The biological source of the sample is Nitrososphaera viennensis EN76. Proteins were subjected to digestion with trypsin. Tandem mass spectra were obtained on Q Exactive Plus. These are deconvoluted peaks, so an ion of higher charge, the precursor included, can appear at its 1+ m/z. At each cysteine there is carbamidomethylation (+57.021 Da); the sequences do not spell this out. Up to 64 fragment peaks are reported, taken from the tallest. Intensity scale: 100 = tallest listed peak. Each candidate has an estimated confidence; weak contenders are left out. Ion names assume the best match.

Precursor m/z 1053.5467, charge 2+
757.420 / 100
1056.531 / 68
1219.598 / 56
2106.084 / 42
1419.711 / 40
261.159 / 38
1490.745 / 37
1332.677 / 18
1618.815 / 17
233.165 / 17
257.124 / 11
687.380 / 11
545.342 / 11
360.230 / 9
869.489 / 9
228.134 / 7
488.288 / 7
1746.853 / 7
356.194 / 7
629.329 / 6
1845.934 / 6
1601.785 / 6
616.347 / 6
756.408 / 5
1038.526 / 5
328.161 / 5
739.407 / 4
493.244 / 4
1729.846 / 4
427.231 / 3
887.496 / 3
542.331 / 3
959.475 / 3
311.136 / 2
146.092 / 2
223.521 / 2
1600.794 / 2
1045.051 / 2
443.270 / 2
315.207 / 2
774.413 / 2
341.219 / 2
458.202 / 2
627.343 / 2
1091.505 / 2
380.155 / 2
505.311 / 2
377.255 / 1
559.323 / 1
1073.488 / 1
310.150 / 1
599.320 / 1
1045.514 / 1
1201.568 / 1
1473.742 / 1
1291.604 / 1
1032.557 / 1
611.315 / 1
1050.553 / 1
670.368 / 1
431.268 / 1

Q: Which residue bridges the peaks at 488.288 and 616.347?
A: Here the gap is 128.059, a match for glutamine (Q) with its residue mass of 128.059.

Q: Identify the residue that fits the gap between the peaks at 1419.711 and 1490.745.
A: The spacing comes out at 71.034. That corresponds to alanine (A), residue mass 71.037.

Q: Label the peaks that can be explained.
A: 545.342 = y4 | 757.420 = y6 | 959.475 = y8 | 1056.531 = y9 | 1219.598 = y10 | 1332.677 = y11 | 1419.711 = y12 | 1490.745 = y13 | 1618.815 = y14 | 1746.853 = y15 | 1845.934 = y16 | 261.159 = b2 | 360.230 = b3 | 488.288 = b4 | 616.347 = b5 | 687.380 = b6 | 774.413 = b7 | 887.496 = b8 | 1050.553 = b9 | 739.407 = y6-H2O | 1038.526 = y9-H2O | 1201.568 = y10-H2O | 1473.742 = y13-NH3 | 1600.794 = y14-H2O | 1601.785 = y14-NH3 | 1729.846 = y15-NH3 | 599.320 = b5-NH3 | 756.408 = b7-H2O | 869.489 = b8-H2O | 1032.557 = b9-H2O | 233.165 = a2 | 2106.084 = precursor | 228.134 = internal VQ | 257.124 = internal QQ | 328.161 = internal QQA | 341.219 = internal LVQ | 356.194 = internal VQQ | 427.231 = internal VQQA | 611.315 = internal PDRLE

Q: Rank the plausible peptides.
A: FLVQQASIYPSDPDRLEK, probability 99%

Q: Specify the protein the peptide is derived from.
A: Lysine--tRNA ligase (lysS, A0A060HGF0), residues 401 to 418.

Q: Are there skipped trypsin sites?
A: missed=1; after R15.

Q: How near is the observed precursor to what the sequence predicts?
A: m/z (calc) = 1053.5469; error = -0.2 ppm.

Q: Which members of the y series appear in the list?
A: y4, y6, y8, y9, y10, y11, y12, y13, y14, y15 and y16.